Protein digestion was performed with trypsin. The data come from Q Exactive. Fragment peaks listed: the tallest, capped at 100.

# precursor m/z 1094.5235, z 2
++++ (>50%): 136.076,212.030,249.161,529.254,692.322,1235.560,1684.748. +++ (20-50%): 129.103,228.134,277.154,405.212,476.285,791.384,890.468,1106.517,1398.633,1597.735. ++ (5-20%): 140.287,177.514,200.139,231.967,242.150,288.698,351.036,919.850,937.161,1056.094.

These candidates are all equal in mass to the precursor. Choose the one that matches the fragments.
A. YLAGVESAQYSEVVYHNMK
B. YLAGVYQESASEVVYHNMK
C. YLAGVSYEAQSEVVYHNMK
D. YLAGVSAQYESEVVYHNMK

Choice D, YLAGVSAQYESEVVYHNMK. The number of matched b and y ions is 8 for A, 8 for B, 9 for C and 11 for D.

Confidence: 0.99
Fragment matches:
ion	m/z
y4+	529.254
y5+	692.322
y6+	791.384
y7+	890.468
y9+	1106.517
y10+	1235.560
y11+	1398.633
y13+	1597.735
y14+	1684.748
b2+	277.154
b4+	405.212
y1-H2O+	129.103
a2+	249.161
int. AGV	228.134
int. LAG	242.150
imm. Y	136.076